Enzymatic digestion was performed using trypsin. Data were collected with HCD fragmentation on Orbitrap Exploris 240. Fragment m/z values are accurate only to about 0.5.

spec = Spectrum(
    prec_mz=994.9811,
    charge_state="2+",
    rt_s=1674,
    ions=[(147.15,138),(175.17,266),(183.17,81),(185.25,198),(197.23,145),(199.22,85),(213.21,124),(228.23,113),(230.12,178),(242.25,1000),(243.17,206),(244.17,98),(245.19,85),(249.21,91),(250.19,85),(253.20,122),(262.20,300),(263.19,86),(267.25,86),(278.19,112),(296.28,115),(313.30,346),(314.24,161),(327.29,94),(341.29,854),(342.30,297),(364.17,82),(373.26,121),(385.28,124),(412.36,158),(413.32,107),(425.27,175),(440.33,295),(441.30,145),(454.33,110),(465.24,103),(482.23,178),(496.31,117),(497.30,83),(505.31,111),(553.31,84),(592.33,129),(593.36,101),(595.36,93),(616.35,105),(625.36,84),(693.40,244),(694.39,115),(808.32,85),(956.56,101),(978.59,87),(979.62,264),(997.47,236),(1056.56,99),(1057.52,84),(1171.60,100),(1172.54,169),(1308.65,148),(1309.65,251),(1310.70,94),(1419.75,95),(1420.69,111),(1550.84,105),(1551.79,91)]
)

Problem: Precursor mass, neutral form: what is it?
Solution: 1987.948 Da. Working: subtract the proton mass 1.00728 from the m/z, then multiply by 2.

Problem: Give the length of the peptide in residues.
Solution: 18 residues in total.

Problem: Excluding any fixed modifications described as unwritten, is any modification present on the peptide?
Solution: No, none.

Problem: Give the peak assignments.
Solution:
y1 +K: 147.15
y2 +D: 262.20
y4 +NE: 505.31
y5 +S: 592.33
y6 +T: 693.40
y7 +D: 808.32
y9 +TF: 1056.56
y10 +D: 1171.60
y11 +H: 1308.65
b3 +GAL: 242.25
b4 +V: 341.29
b5 +V: 440.33
b6 +I: 553.31
y3-18: 373.26
a4: 313.30
a5: 412.36
y6 isotope: 694.39
y9 isotope: 1057.52

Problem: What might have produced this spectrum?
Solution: GALVVIQHDTFDTSNEDK (confidence 0.99)

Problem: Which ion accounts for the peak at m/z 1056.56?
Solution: The ion y9 gives the peak at m/z 1056.56; it corresponds to the last 9 residues (TFDTSNEDK), charge 1+.

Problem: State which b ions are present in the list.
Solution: b3, b4, b5 and b6.

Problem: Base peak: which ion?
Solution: m/z 242.25 = b3; the first 3 residues (GAL), charge 1+.

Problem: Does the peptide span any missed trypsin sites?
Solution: Zero.